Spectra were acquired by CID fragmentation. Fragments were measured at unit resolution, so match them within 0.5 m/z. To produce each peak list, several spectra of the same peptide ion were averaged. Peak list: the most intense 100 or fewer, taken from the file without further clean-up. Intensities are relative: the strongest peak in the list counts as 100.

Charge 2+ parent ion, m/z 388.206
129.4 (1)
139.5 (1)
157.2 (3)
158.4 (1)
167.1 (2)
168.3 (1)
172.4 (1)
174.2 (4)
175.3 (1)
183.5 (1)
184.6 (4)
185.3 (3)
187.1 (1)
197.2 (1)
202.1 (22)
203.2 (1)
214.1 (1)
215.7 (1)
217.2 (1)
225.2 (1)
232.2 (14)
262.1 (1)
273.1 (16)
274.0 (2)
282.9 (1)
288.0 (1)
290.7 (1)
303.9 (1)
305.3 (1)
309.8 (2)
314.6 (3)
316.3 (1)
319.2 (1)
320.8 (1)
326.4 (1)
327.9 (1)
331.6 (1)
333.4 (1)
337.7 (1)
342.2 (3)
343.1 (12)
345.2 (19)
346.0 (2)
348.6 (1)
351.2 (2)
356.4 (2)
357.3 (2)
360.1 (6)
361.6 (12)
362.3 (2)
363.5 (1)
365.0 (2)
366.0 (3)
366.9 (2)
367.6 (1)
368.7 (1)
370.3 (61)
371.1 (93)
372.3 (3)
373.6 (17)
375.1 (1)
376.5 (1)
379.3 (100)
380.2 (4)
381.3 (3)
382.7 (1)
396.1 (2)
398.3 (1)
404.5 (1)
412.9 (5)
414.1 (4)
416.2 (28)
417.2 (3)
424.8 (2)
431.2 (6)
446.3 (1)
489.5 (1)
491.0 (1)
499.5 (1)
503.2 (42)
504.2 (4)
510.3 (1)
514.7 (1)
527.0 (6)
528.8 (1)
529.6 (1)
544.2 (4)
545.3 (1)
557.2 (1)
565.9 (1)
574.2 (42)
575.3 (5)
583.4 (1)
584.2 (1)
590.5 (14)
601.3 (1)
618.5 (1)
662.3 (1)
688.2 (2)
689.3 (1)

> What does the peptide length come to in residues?
It has 8 residues.

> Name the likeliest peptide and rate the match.
1. SNASALGR: confident

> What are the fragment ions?
precursor-H2O 2+: 379.3
y5: 503.2
y6: 574.2
y4: 416.2
b2: 202.1
y3: 345.2
b3: 273.1
y2: 232.2
b4-NH3: 343.1
b4: 360.1
b5: 431.2
y6 isotope: 575.3
a2: 174.2
y5 isotope: 504.2
b6: 544.2
b4-H2O: 342.2
y4 isotope: 417.2
b6 isotope: 545.3

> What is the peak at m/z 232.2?
Peak at m/z 232.2, assigned y2: the last 2 residues (GR), charge 1+.